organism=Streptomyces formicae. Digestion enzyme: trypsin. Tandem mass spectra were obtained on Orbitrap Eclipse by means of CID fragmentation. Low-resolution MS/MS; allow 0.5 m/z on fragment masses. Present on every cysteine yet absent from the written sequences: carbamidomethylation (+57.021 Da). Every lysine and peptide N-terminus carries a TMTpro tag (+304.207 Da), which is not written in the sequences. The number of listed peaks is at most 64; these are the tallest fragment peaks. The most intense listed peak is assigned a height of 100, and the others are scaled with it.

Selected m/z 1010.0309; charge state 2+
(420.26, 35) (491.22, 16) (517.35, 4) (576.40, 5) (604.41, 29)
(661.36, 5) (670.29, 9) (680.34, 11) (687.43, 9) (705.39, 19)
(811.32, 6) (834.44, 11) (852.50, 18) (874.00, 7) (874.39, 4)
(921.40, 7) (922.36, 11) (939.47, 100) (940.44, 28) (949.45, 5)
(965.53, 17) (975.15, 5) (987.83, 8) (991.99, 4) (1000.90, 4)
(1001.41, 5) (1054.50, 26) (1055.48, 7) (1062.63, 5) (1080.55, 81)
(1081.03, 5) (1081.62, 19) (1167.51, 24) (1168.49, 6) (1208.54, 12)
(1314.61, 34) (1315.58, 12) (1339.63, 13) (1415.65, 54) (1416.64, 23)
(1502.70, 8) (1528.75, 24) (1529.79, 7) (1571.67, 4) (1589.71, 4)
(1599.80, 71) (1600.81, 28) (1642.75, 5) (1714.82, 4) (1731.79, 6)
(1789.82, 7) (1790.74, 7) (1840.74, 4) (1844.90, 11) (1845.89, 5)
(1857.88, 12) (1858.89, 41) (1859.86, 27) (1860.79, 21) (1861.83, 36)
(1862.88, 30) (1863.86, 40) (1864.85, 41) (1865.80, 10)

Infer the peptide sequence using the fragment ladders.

Converting the precursor at m/z 1010.0309 (2+) to neutral mass gives 2018.047 Da.

The y ladder begins at 19.018 (water plus a proton) and is read from the C-terminus:
y ion 517.35: +498.33 = residues not identified by this step
y ion 680.34: +162.99 = Y
y ion 811.32: +130.98 = M
y ion 939.47: +128.15 = Q
y ion 1054.50: +115.03 = D
y ion 1167.51: +113.01 = L/I
y ion 1314.61: +147.10 = F
y ion 1415.65: +101.04 = T
y ion 1528.75: +113.10 = L/I
y ion 1599.80: +71.05 = A
Interval from the last y ion to the full peptide (MH+): 419.25 = D with the terminal +304.21

The b ions, taken from the N-terminus, build up from a proton (1.007):
b1 420.26: +419.25 = D with the terminal +304.21
b2 491.22: +70.96 = A
b3 604.41: +113.19 = L/I
b4 705.39: +100.98 = T
b5 852.50: +147.11 = F
b6 965.53: +113.03 = L/I
b7 1080.55: +115.02 = D
b8 1208.54: +127.99 = Q
b9 1339.63: +131.09 = M
b10 1502.70: +163.07 = Y
b11 1589.71: +87.01 = S
b13 1731.79: +142.08 = a gap consistent with A + A
b14 1844.90: +113.11 = L/I
Difference between MH+ less water and the last b ion: 156.14 = R

The steps fix DALTFLDQMYS(142.08 Da)LR, where a mass stands for residues that they leave open. L = Leu or Ile.

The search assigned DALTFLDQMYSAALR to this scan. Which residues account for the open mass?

142.08 = AA (calculated 142.074)
The peptide's calculated mass is 2018.047 Da.

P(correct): 0.99
Identified fragments: 517.35 -> y5 | 680.34 -> y6 | 811.32 -> y7 | 939.47 -> y8 | 1054.50 -> y9 | 1167.51 -> y10 | 1314.61 -> y11 | 1415.65 -> y12 | 1528.75 -> y13 | 1599.80 -> y14 | 420.26 -> b1 | 491.22 -> b2 | 604.41 -> b3 | 705.39 -> b4 | 852.50 -> b5 | 965.53 -> b6 | 1080.55 -> b7 | 1208.54 -> b8 | 1339.63 -> b9 | 1502.70 -> b10 | 1589.71 -> b11 | 1731.79 -> b13 | 1844.90 -> b14 | 921.40 -> y8-H2O | 922.36 -> y8-NH3 | 687.43 -> b4-H2O | 834.44 -> b5-H2O | 1062.63 -> b7-H2O | 1571.67 -> b11-H2O | 1642.75 -> b12-H2O | 1714.82 -> b13-NH3 | 576.40 -> a3 | 940.44 -> y8 M+1 | 1055.48 -> y9 M+1 | 1168.49 -> y10 M+1 | 1315.58 -> y11 M+1 | 1416.64 -> y12 M+1 | 1529.79 -> y13 M+1 | 1600.81 -> y14 M+1 | 1845.89 -> b14 M+1